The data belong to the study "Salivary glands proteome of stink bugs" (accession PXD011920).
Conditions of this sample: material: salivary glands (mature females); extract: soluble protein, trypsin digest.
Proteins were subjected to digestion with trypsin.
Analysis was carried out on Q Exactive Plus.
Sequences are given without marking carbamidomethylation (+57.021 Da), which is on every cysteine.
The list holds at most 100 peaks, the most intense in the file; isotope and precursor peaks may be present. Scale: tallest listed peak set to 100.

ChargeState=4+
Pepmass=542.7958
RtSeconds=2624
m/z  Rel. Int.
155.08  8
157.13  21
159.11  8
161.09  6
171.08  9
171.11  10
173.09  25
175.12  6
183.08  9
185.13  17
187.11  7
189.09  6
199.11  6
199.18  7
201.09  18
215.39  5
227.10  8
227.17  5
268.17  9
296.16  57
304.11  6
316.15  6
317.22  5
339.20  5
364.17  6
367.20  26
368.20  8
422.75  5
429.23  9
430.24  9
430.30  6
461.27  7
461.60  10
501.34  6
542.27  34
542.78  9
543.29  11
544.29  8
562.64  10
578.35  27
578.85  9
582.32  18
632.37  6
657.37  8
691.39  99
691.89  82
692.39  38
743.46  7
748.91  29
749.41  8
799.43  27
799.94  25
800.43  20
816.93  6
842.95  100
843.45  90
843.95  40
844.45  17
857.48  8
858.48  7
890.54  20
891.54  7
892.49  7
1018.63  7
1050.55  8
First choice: EALAVSTDPEHKFELALGLK
Probability correct: 99%
Modified residues: none
Formula: C98H158N24O31
Theoretical neutral mass: 2167.1525 Da
Error: +0.7 ppm
Backbone bonds with an ion: 13 of 19
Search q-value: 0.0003
Measured neutral mass: 2167.154 Da
Order not shown by the fragments: E1-A2, L3-A4, P9-E10, E14-L15, G18-K20
Ion assignments:
842.95,y15²⁺
691.39,y12²⁺
843.45,y15²⁺ iso1
691.89,y12²⁺ iso1
296.16,b3-H2O
843.95,y15²⁺ iso2
692.39,y12²⁺ iso2
542.27,internal-EHKF
748.91,y13²⁺
799.43,y14²⁺
578.35,y10²⁺
367.20,b4-H2O
799.94,y14²⁺ iso1
173.09,a2
157.13,internal-AL-CO
890.54,y8
800.43,y14²⁺ iso2
201.09,b2
185.13,internal-AL
844.45,y15²⁺ iso3
171.11,internal-AV
461.60,y12³⁺ iso1
578.85,y10²⁺ iso1
183.08,b2-H2O
171.08,internal-ST-H2O
749.41,y13²⁺ iso1
159.11,y3²⁺
368.20,b4-H2O iso1
227.10,internal-PE
1018.63,y9
187.11,internal-VS
892.49,y16²⁺
743.46,y7
891.54,y8 iso1
461.27,y12³⁺
430.30,y4
161.09,internal-ST-CO
501.34,y5
199.11,internal-PE-CO
189.09,internal-ST
304.11,internal-STD
317.22,y3